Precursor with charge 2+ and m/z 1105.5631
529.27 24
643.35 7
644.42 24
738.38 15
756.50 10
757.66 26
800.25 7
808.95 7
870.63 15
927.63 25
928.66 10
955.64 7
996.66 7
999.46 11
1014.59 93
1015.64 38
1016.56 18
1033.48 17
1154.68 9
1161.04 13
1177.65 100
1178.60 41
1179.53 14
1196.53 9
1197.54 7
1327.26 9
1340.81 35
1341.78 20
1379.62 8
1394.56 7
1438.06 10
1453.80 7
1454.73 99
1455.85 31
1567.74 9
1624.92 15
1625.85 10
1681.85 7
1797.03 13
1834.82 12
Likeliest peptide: GINED[Carbamidomethyl]GINYYSGLIDGLIAR - likely or GINE[Carbamidomethyl]DGINYYSGLIDGLIAR - long shot
Interpreted peaks, assuming the first:
529.27 24 y5
643.35 7 b6
644.42 24 y6
738.38 15 b7-H2O
756.50 10 b7
757.66 26 y7
800.25 7 unknown
808.95 7 unknown
870.63 15 y8
927.63 25 y9
928.66 10 y9 13C
955.64 7 unknown
996.66 7 y10-H2O
999.46 11 unknown
1014.59 93 y10
1015.64 38 y10 13C
1016.56 18 unknown
1033.48 17 b9
1154.68 9 unknown
1161.04 13 unknown
1177.65 100 y11
1178.60 41 y11 13C
1179.53 14 unknown
1196.53 9 b10
1197.54 7 b10 13C
1327.26 9 unknown
1340.81 35 y12
1341.78 20 y12 13C
1379.62 8 unknown
1394.56 7 unknown
1438.06 10 unknown
1453.80 7 b13
1454.73 99 y13
1455.85 31 y13 13C
1567.74 9 y14
1624.92 15 y15
1625.85 10 y15 13C
1681.85 7 b15
1797.03 13 y16
1834.82 12 b17-NH3

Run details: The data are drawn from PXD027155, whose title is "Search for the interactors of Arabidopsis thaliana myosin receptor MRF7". Organism: Arabidopsis thaliana. Experimental condition: strain: Col-0; material: whole seedlings; genotype: wild type; treatment: GFP-Trap pull-down; time: 2 weeks; medium: half-strength MS agar; extract: GFP-Trap co-immunoprecipitate, in-gel trypsin digest. Proteolysis was carried out with trypsin. The instrument in this experiment was LTQ Orbitrap Velos; ions were fragmented by CID. Fragment masses are of low resolution, good to about 0.5 m/z.